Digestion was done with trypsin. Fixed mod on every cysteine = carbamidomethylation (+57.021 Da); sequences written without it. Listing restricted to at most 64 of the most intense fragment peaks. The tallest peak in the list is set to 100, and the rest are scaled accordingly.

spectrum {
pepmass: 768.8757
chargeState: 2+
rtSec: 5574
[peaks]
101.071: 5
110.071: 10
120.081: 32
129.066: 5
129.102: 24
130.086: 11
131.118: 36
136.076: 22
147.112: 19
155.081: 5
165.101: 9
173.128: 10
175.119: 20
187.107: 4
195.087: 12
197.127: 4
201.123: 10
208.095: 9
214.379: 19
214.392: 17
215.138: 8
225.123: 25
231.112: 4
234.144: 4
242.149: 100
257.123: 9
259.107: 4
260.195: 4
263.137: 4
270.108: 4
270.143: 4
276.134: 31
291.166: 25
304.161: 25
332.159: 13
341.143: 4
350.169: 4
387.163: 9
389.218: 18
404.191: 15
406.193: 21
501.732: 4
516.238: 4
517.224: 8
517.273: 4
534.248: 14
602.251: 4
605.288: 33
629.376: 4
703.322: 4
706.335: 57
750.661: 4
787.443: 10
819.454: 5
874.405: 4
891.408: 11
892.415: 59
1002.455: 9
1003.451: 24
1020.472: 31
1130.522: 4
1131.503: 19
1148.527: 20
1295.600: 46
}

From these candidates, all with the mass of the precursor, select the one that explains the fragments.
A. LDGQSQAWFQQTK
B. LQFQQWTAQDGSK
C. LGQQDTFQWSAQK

Candidate B: LQFQQWTAQDGSK. Series b and y, matched ions: 1 for A, 14 for B and 1 for C.

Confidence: very high
Fragment ions:
101.071  imm. Q
120.081  imm. F
129.102  y1-H2O
130.086  y1-NH3
147.112  y1
225.123  b2-NH3
234.144  y2
242.149  b2
257.123  internal QQ
276.134  internal QF
291.166  y3
389.218  b3
404.191  internal QFQ
406.193  y4
501.732  y9-H2O++
516.238  y5-H2O
517.224  y5-NH3
517.273  b4
534.248  y5
605.288  y6
703.322  y12-H2O++
706.335  y7
874.405  y8-H2O
892.415  y8
1002.455  y9-H2O
1003.451  y9-NH3
1020.472  y9
1130.522  y10-H2O
1131.503  y10-NH3
1148.527  y10
1295.600  y11